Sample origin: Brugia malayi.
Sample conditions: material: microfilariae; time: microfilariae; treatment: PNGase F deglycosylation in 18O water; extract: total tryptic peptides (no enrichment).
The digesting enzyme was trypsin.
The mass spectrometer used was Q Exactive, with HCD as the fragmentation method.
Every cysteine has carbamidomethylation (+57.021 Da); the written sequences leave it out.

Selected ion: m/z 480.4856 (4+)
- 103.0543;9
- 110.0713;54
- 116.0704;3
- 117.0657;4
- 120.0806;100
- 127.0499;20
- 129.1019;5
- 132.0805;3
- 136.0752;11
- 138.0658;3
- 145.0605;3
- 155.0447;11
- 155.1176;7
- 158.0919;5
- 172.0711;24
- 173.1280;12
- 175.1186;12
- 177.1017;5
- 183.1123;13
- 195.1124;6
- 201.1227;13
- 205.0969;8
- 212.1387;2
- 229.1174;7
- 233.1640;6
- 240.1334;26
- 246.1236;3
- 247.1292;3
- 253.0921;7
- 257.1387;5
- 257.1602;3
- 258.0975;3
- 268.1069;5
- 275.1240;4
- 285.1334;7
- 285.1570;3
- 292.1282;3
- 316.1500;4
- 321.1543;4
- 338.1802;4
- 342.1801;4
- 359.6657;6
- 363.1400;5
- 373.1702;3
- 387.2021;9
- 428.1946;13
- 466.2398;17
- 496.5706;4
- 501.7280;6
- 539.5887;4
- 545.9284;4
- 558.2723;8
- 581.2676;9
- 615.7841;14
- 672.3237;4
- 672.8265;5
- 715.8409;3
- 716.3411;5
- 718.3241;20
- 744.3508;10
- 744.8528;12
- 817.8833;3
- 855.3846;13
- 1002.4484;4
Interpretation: GNIFGSLDLFHHDQYR, 0.99
Calculated monoisotopic mass: 1917.9122 Da
Explained intensity: 82%
Protein match: Bm6398, isoform b (Bm6398, A0A0J9XUJ1)
Precursor neutral mass: 1917.913 Da
Residues whose order the peaks leave open: G1-N2
Ion assignments:
| m/z | ion |
|---|---|
| 110.0713 | Imm-H |
| 117.0657 | internal GS-CO |
| 120.0806 | Imm-F |
| 127.0499 | internal GS-H2O |
| 136.0752 | Imm-Y |
| 145.0605 | internal GS |
| 155.0447 | b(2)-NH3 |
| 158.0919 | y(1)-NH3 |
| 172.0711 | b(2) |
| 173.1280 | internal SL-CO |
| 175.1186 | y(1) |
| 177.1017 | internal FG-CO |
| 183.1123 | internal SL-H2O |
| 201.1227 | internal SL |
| 205.0969 | internal FG |
| 229.1174 | internal LD |
| 247.1292 | internal HH-CO |
| 253.0921 | internal HD |
| 257.1387 | internal FH-CO |
| 257.1602 | a(3) |
| 275.1240 | internal HH |
| 285.1334 | internal FH |
| 285.1570 | b(3) |
| 292.1282 | internal QY |
| 316.1500 | internal SLD |
| 321.1543 | y(2)-NH3 |
| 338.1802 | y(2) |
| 359.6657 | y(5)(2+) |
| 373.1702 | internal GSLD |
| 428.1946 | y(6)(2+) |
| 466.2398 | y(3) |
| 496.5706 | y(12)(3+) |
| 501.7280 | y(7)(2+) |
| 558.2723 | y(8)(2+) |
| 581.2676 | y(4) |
| 615.7841 | y(9)(2+) |
| 672.3237 | y(10)(2+) |
| 672.8265 | y(10)(2+) iso1 |
| 715.8409 | y(11)(2+) |
| 718.3241 | y(5) |
| 744.3508 | y(12)(2+) |
| 744.8528 | y(12)(2+) iso1 |
| 817.8833 | y(13)(2+) |
| 855.3846 | y(6) |
| 1002.4484 | y(7) |